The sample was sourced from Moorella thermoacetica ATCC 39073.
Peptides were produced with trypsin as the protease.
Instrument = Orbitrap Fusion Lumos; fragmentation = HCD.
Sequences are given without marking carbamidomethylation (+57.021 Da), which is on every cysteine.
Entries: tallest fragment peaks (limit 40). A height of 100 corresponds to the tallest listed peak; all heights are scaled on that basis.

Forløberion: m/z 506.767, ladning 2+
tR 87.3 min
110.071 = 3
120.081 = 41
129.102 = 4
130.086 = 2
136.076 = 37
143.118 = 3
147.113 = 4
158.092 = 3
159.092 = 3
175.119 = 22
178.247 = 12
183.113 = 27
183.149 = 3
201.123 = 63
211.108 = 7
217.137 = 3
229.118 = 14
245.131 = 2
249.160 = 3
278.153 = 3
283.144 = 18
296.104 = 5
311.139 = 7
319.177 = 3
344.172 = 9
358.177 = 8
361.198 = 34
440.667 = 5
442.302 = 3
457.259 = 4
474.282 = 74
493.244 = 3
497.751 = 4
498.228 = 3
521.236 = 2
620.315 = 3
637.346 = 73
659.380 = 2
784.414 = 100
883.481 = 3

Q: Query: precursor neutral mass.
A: 1011.519 Da, the result of (m/z minus 1.00728) times 2.

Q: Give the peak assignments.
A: y1 +R at 175.119, y2 +W at 361.198, y3 +L at 474.282, y4 +Y at 637.346, y4(2+) at 319.177, y5 +F at 784.414, y6 +V at 883.481, b2 +EV at 229.118, y1-NH3 at 158.092, y2-NH3 at 344.172, y3-NH3 at 457.259, y4-NH3 at 620.315, b2-H2O at 211.108, b3-H2O at 358.177, b4-H2O at 521.236, a2 at 201.123, int. FY-CO at 283.144, int. FY at 311.139, immonium F at 120.081, immonium Y at 136.076, immonium W at 159.092

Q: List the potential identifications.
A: EVFYLWR
Chance of being right: 99%
Competing matches: none close